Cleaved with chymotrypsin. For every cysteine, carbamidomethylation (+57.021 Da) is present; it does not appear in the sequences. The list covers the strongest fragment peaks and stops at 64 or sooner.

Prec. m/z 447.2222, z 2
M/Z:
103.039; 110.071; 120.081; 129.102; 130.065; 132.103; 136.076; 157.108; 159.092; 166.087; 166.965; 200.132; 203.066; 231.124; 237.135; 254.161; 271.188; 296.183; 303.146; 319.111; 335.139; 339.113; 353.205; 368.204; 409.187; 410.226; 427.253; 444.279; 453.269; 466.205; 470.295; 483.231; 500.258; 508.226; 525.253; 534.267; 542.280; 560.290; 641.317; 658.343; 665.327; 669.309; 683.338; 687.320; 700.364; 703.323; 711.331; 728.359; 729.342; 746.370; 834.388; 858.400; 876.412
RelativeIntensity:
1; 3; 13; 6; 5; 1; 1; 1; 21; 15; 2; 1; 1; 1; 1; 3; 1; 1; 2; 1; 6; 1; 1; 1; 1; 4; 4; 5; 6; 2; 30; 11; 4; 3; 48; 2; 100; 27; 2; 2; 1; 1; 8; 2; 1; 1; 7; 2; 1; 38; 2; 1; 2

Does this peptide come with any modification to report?
No.

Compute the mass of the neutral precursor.
892.430 Da = 2 × (m/z − 1.00728).

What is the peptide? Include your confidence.
RRGGDWF
Chance of being right: 0.95

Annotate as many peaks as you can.
- immonium F, 120.081
- immonium W, 159.092
- y1+, 166.087
- b2-NH3+, 296.183
- b3-NH3+, 353.205
- b4-NH3+, 410.226
- b4+, 427.253
- b5-NH3+, 525.253
- b5+, 542.280
- a6+, 700.364
- b6-NH3+, 711.331
- b6+, 728.359

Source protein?
NADH dehydrogenase [ubiquinone] flavoprotein 1, mitochondrial (nuo-1, Q17880), residues 267 to 273.

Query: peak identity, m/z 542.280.
The peak at m/z 542.280 comes from b5+, that is, the first 5 residues (RRGGD), charge 1+.

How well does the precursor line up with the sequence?
Computed m/z 447.2225, giving -0.6 ppm error.